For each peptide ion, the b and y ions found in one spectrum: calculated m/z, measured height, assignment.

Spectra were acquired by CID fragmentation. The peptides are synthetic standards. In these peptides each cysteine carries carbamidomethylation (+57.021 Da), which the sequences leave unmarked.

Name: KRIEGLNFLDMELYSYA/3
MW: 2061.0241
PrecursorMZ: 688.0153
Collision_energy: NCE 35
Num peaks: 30
253.118 54 y2
285.203 1 b2
340.150 50 y3
349.221 9 b6++
398.287 3 b3
406.243 8 b7++
479.777 24 b8++
503.214 33 y4
527.330 6 b4
536.319 61 b9++
584.352 6 b5
593.833 55 b10++
616.298 39 y5
659.353 133 b11++
697.436 5 b6
723.874 58 b12++
745.340 17 y6
780.416 343 b13++
811.478 4 b7
861.948 629 b14++
876.381 19 y7
905.464 999 b15++
958.547 10 b8
967.472 12 y16++
986.995 671 b16++
991.408 17 y8
1071.631 1 b9
1104.492 12 y9
1186.658 4 b10
1251.560 2 y10

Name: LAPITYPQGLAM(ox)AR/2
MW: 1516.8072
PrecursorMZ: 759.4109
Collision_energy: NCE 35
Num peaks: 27
246.156 3 y2
282.181 5 b3
393.191 9 y3
395.265 18 b4
430.226 5 y8++
464.229 26 y4
496.313 25 b5
511.758 4 y9++
562.282 7 y10++
577.313 4 y5
618.824 1 y11++
634.334 18 y6
659.376 182 b6
667.350 999 y12++
702.869 24 y13++
859.445 423 y8
884.488 11 b8
941.509 4 b9
1022.509 115 y9
1054.593 22 b10
1123.556 102 y10
1125.630 12 b11
1236.641 4 y11
1272.666 4 b12
1333.693 7 y12
1343.703 7 b13
1404.730 1 y13

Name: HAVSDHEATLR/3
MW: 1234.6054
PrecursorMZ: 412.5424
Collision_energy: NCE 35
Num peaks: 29
175.119 77 y1
195.129 4 y3++
209.103 314 b2
288.203 46 y2
295.169 4 y5++
308.172 49 b3
324.148 654 b6++
363.698 520 y6++
388.670 659 b7++
389.251 437 y3
395.204 19 b4
421.212 38 y7++
424.188 128 b8++
460.288 999 y4
464.728 188 y8++
474.712 40 b9++
510.231 562 b5
514.262 476 y9++
531.254 13 b10++
549.781 435 y10++
589.330 715 y5
647.290 76 b6
726.389 19 y6
776.332 1 b7
841.416 7 y7
847.369 1 b8
928.448 24 y8
948.417 1 b9
1027.517 1 y9

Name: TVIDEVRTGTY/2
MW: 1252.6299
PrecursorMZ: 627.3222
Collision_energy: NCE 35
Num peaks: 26
182.081 36 y1
201.123 230 b2
283.129 102 y2
314.207 110 b3
340.150 31 y3
407.227 1 b7++
413.209 2 y7++
429.234 65 b4
441.198 270 y4
457.751 1 b8++
486.261 18 b9++
527.264 626 y9++
536.785 483 b10++
558.277 159 b5
576.798 11 y10++
597.299 576 y5
657.345 186 b6
696.367 331 y6
813.446 558 b7
825.410 152 y7
914.494 102 b8
940.437 493 y8
971.516 150 b9
1053.521 999 y9
1072.563 181 b10
1152.589 1 y10

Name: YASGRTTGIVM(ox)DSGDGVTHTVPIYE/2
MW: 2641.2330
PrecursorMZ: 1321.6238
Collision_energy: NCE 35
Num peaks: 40
424.208 16 y3
521.261 675 y4
535.262 31 b5
620.329 159 y5
636.310 27 b6
644.314 7 y12++
721.377 12 y6
737.358 90 b7
794.379 45 b8
858.436 142 y7
892.910 20 b18++
907.463 238 b9
953.449 84 y18++
959.483 297 y8
961.439 187 b19++
1003.972 627 y19++
1006.532 304 b10
1011.963 642 b20++
1058.552 20 y9
1110.024 125 b22++
1115.573 865 y10
1153.567 186 b11
1161.057 9 y22++
1204.574 625 y23++
1230.600 67 y11
1240.092 204 y24++
1268.594 956 b12
1287.622 63 y12
1355.626 43 b13
1374.654 670 y13
1412.647 35 b14
1489.681 56 y14
1527.674 999 b15
1584.696 7 b16
1636.716 35 y15
1683.764 202 b17
1735.784 49 y16
1784.812 88 b18
1905.890 35 y18
1921.871 80 b19

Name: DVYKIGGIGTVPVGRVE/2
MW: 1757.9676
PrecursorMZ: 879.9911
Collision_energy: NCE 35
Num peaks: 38
247.129 4 y2
378.166 40 b3
403.230 8 y3
452.250 1 b9++
457.259 2 y9++
460.251 76 y4
506.261 54 b4
542.311 2 y11++
552.308 2 b11++
559.320 17 y5
600.835 2 b12++
619.345 236 b5
627.364 12 y13++
656.373 785 y6
676.366 63 b6
691.412 198 y14++
733.388 29 b7
755.441 113 y7
756.930 83 b15++
772.943 209 y15++
806.464 136 b16++
822.478 215 y16++
846.472 100 b8
856.489 92 y8
903.493 23 b9
913.510 546 y9
1004.541 27 b10
1026.594 93 y10
1083.616 222 y11
1103.609 205 b11
1140.637 999 y12
1200.662 6 b12
1253.721 426 y13
1299.731 44 b13
1356.752 6 b14
1381.816 35 y14
1512.853 1 b15
1544.880 8 y15

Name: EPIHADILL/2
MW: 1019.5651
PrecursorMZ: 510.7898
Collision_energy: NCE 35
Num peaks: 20
227.103 45 b2
239.126 4 b4++
245.186 999 y2
274.645 1 b5++
332.158 1 b6++
340.187 5 b3
341.200 2 y6++
358.270 58 y3
388.701 54 b7++
445.243 981 b8++
473.297 21 y4
477.246 26 b4
544.334 12 y5
548.283 19 b5
663.310 35 b6
681.393 33 y6
776.394 409 b7
794.477 9 y7
889.478 612 b8
891.530 14 y8

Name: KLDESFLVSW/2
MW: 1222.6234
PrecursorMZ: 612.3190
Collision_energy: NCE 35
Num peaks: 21
205.097 167 y1
242.186 4 b2
287.148 1 b5++
292.129 658 y2
357.213 9 b3
391.198 90 y3
417.224 3 b7++
466.758 23 b8++
486.256 30 b4
504.282 58 y4
510.274 64 b9++
573.288 31 b5
651.350 18 y5
720.356 73 b6
738.382 23 y6
833.440 182 b7
867.425 7 y7
932.509 999 b8
982.452 6 y8
1019.541 293 b9
1095.536 2 y9

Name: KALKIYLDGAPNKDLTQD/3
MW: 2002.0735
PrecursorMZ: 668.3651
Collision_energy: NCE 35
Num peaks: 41
200.139 12 b2
221.163 30 b4++
262.103 91 y2
313.223 74 b3
359.237 49 b6++
360.182 40 y6++
363.151 88 y3
415.779 47 b7++
417.204 45 y7++
441.318 53 b4
465.730 452 y8++
473.292 104 b8++
476.235 79 y4
501.249 92 y9++
537.321 549 b10++
554.402 106 b5
585.848 307 b11++
587.273 476 y11++
591.262 72 y5
642.869 131 b12++
643.815 192 y12++
717.466 55 b6
719.357 37 y6
725.346 24 y13++
764.430 105 b14++
820.972 437 b15++
830.550 57 b7
833.400 92 y7
871.496 999 b16++
902.478 73 y16++
930.453 306 y8
935.525 213 b17++
937.997 295 y17++
945.577 148 b8
1001.490 67 y9
1002.598 49 b9
1058.511 55 y10
1073.635 279 b10
1170.688 8 b11
1173.538 24 y11
1286.622 6 y12

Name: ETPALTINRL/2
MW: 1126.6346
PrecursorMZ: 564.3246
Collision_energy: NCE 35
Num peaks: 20
231.098 22 b2
288.203 18 y2
308.692 1 y5++
328.150 1 b3
365.235 8 y6++
399.187 12 b4
402.246 110 y3
449.279 999 y8++
498.777 160 b9++
512.271 53 b5
515.330 153 y4
613.319 24 b6
616.378 345 y5
726.403 11 b7
729.462 73 y6
800.499 8 y7
840.446 5 b8
897.552 104 y8
996.547 4 b9
998.599 1 y9